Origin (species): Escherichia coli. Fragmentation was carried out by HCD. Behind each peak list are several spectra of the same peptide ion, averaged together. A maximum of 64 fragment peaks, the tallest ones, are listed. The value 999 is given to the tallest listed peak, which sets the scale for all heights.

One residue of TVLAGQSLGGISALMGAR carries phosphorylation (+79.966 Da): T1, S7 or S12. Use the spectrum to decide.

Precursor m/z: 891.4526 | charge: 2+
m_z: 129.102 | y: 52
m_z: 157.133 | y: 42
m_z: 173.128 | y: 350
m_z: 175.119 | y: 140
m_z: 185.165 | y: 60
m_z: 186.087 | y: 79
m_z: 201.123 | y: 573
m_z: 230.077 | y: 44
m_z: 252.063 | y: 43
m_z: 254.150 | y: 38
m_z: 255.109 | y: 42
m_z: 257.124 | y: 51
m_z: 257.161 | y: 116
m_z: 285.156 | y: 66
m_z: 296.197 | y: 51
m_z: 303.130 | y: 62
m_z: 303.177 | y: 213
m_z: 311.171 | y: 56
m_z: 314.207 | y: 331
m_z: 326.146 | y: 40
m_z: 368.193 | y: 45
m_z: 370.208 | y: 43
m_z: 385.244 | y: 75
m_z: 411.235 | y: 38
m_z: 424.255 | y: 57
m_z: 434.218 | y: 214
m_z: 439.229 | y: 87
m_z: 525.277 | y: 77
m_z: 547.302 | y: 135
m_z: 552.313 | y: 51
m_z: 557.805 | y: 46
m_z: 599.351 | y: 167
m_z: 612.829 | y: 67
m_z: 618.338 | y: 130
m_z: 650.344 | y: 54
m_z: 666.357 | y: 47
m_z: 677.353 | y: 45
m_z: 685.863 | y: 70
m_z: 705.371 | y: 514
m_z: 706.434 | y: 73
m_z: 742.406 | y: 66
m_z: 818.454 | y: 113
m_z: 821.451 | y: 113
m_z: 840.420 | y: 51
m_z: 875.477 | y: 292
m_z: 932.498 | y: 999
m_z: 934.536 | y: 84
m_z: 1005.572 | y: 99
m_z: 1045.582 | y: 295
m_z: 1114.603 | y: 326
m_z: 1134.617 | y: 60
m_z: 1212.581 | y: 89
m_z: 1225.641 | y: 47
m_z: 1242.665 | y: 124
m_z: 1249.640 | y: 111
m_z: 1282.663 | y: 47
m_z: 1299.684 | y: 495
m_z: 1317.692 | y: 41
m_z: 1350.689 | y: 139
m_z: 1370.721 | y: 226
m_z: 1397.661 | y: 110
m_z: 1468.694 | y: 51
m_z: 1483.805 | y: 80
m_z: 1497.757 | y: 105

The answer is S7, corresponding to TVLAGQS(+79.97)LGGISALMGAR. There is a fit between y7 at 705.371, y10 at 932.498 and y11 at 1045.582 and S7, and none between y7 at 705.371, y10 at 932.498 and y11 at 1045.582 and S12. The signal assigned to b2 at 201.123, b3 at 314.207 and y14 at 1397.661 is compatible with S7 and not with T1.

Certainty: confident, 99%
Assignments:
  173.128 a2
  175.119 y1
  186.087 int GQ
  201.123 b2
  257.124 int AGQ
  296.197 b3-H2O
  303.177 y3
  314.207 b3
  370.208 int LAGQ
  385.244 b4
  424.255 b5-H2O
  434.218 y4
  547.302 y5
  552.313 b6-H2O
  557.805 y12-H3PO4++
  618.338 y6
  650.344 y14-H3PO4++
  685.863 y15-H3PO4++
  705.371 y7
  742.406 y16-H3PO4++
  818.454 y8
  875.477 y9
  932.498 y10
  1045.582 y11
  1114.603 y12-H3PO4
  1212.581 y12
  1242.665 y13-H3PO4
  1299.684 y14-H3PO4
  1370.721 y15-H3PO4
  1397.661 y14
  1468.694 y15
  1483.805 y16-H3PO4